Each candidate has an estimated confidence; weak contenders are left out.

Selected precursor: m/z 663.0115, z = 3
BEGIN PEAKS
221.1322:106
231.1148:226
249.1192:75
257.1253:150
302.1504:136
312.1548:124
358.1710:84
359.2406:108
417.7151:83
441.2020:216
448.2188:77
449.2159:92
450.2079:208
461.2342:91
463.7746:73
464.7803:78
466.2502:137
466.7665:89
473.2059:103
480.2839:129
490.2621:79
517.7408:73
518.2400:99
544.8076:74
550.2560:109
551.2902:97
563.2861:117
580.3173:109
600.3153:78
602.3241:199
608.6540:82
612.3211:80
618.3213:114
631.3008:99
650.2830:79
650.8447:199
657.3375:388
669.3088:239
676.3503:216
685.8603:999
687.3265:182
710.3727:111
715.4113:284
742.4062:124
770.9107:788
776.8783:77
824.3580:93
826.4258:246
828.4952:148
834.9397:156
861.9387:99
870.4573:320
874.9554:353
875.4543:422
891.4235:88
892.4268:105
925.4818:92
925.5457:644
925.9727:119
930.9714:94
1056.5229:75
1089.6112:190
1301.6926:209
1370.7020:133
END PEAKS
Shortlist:
1. HTPVDHPDYPLLQDALR	secure, 99%
Modified residues: none | Chemical formula: C89H135N25O27 | Explained intensity: 43% | Bond coverage: 12 of 16 | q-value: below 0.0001 | From protein: Active breakpoint cluster region-related protein (ABR, Q12979) | Taxon: Homo sapiens | Observed mass: 1986.013 Da | Order taken from the database: P7-D8, Q13-D14, A15-R17
Peak assignments:
BEGIN PEAKS
221.1322:106 unassigned
231.1148:226 unassigned
249.1192:75 unassigned
257.1253:150 unassigned
302.1504:136 unassigned
312.1548:124 int PVD
358.1710:84 unassigned
359.2406:108 y3
417.7151:83 unassigned
441.2020:216 b8-H2O++
448.2188:77 unassigned
449.2159:92 int PVDH
450.2079:208 b8++
461.2342:91 unassigned
463.7746:73 unassigned
464.7803:78 unassigned
466.2502:137 unassigned
466.7665:89 unassigned
473.2059:103 int PDYP
480.2839:129 unassigned
490.2621:79 unassigned
517.7408:73 unassigned
518.2400:99 unassigned
544.8076:74 y9++
550.2560:109 b5
551.2902:97 y14+++
563.2861:117 unassigned
580.3173:109 unassigned
600.3153:78 unassigned
602.3241:199 y5
608.6540:82 unassigned
612.3211:80 unassigned
618.3213:114 unassigned
631.3008:99 unassigned
650.2830:79 unassigned
650.8447:199 y11++
657.3375:388 precursor-NH3+++
669.3088:239 b6-H2O
676.3503:216 unassigned
685.8603:999 unassigned
687.3265:182 b6
710.3727:111 y12-H2O++
715.4113:284 y6
742.4062:124 unassigned
770.9107:788 unassigned
776.8783:77 y13++
824.3580:93 unassigned
826.4258:246 y14++
828.4952:148 y7
834.9397:156 unassigned
861.9387:99 unassigned
870.4573:320 unassigned
874.9554:353 y15++
875.4543:422 y15++ isotope
891.4235:88 unassigned
892.4268:105 unassigned
925.4818:92 y16++
925.5457:644 y8
925.9727:119 unassigned
930.9714:94 unassigned
1056.5229:75 unassigned
1089.6112:190 unassigned
1301.6926:209 unassigned
1370.7020:133 unassigned
END PEAKS
Probably mixed in: FTAQGLPDLNHSQVYAVK (3+, m/z 663.35): 448.2188 b4, 480.2839 y4, 618.3213 b6, 1370.7020 y12

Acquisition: Organism: Homo sapiens. The sample: material: cerebral cortex; clinical group: chronic traumatic encephalopathy; extract: sarkosyl-insoluble fraction. The digesting enzyme was trypsin. Tandem mass spectra were obtained on timsTOF Pro.